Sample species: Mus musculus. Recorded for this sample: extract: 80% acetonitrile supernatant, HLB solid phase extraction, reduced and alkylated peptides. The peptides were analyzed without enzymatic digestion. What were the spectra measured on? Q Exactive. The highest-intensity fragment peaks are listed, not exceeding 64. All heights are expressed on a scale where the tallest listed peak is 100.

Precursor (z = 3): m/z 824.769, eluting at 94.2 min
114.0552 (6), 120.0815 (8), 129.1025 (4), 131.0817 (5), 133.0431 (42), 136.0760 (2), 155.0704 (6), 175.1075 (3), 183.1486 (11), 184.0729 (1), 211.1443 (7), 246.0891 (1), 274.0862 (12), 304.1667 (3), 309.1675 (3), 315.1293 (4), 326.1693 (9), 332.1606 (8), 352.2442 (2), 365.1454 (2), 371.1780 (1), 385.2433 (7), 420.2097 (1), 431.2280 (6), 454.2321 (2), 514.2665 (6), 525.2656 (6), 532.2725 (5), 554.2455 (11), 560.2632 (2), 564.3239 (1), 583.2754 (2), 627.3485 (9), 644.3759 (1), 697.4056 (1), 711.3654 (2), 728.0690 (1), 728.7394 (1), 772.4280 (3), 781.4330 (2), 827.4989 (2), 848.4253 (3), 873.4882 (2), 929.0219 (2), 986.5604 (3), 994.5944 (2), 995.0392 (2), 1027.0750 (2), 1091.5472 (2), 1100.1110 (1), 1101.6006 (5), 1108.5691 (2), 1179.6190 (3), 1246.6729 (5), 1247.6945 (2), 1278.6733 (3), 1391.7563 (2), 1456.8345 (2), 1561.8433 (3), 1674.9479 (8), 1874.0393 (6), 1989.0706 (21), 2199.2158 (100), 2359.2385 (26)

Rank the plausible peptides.
[Acetyl]-AC[Carbamidomethyl]PLDQAIGLLVAIFHKYSGKE (99%)

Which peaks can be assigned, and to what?
420.21 (y4); 583.28 (y5); 711.37 (y6); 848.43 (y7); 1108.57 (y9); 1179.62 (y10); 1278.67 (y11); 1391.76 (y12); 1561.84 (y14); 781.43 (y14++); 1674.95 (y15); 873.49 (y16++); 1874.04 (y17); 1989.07 (y18); 995.04 (y18++); 2199.22 (y20); 1100.11 (y20++); 2359.24 (y21); 114.06 (b1); 274.09 (b2); 1091.55 (y9-NH3); 772.43 (y14-H2O++); 929.02 (y17-NH3++); 246.09 (a2); 183.15 (int(PL-CO)); 211.14 (int(PL)); 315.13 (int(DQA)); 326.17 (int(PLD)); 525.27 (int(PLDQA)); 120.08 (imm F); 133.04 (imm C(cam)); 136.08 (imm Y)

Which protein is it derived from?
Protein S100-A6 (S100a6, P14069), residues 2 to 23.